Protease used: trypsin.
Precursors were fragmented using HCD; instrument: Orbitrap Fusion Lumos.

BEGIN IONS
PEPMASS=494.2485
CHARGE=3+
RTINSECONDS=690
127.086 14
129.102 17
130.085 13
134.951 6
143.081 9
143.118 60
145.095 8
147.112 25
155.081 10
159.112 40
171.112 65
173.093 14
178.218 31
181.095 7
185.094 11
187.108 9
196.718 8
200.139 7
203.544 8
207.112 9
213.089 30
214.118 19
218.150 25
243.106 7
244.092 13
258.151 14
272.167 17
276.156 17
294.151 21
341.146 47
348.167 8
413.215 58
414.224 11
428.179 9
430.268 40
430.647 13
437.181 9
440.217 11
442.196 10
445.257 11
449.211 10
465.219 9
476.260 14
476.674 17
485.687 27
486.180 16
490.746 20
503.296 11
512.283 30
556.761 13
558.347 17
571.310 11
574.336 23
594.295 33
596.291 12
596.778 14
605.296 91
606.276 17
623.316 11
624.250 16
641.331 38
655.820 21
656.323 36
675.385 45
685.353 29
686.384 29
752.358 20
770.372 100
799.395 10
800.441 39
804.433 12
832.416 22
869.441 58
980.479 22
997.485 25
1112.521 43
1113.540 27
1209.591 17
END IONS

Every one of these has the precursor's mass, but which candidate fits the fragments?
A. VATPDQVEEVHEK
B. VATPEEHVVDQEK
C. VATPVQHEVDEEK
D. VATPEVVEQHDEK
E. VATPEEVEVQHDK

A.

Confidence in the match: very high
What each peak is:
  129.102 y1-H2O
  130.085 y1-NH3
  143.118 a2
  147.112 y1
  155.081 internal AT-H2O
  171.112 b2
  173.093 internal AT
  185.094 internal PD-CO
  207.112 y3^2+
  213.089 internal PD
  244.092 internal DQ
  276.156 y2
  341.146 internal PDQ
  413.215 y3
  440.217 internal PDQV
  442.196 internal TPDQ
  490.746 y8-NH3^2+
  512.283 y4
  556.761 y9^2+
  594.295 b6-H2O
  596.291 y10-H2O^2+
  596.778 y10-NH3^2+
  605.296 y10^2+
  623.316 y5-H2O
  641.331 y5
  655.820 y11^2+
  752.358 y6-H2O
  770.372 y6
  869.441 y7
  980.479 y8-NH3
  997.485 y8
  1112.521 y9
  1209.591 y10